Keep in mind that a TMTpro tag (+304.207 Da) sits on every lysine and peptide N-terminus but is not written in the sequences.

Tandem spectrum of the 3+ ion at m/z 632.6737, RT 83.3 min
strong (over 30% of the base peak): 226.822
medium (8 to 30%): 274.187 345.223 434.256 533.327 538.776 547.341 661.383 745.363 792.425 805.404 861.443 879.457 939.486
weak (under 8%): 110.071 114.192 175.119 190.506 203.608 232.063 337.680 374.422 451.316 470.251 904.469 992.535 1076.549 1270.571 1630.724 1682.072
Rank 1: ELNMSLVSEVTDVR, 99%
Mods: only the fixed ones
Theoretical neutral mass: 1894.9995 Da
Bonds covered: 9 of 13
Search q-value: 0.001
Precursor neutral mass: 1894.999 Da
Peaks accounted for:
ion	m/z
y1	175.12
y2	274.19
b1	434.26
b2	547.34
b3	661.38
b4	792.43
y7	805.40
b5-H2O	861.44
b5	879.46
y8	904.47
b6	992.54

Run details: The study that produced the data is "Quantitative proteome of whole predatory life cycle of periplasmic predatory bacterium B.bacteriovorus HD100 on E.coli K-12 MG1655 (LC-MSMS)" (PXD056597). Taxon: Bdellovibrio bacteriovorus HD100. Recorded for this sample: strain: HD100 and K-12 MG1655; material: cell pellet; genotype: wild type; medium: Ca/HEPES buffer. Peptides were generated by digestion with trypsin. MS instrument: Orbitrap Fusion Lumos.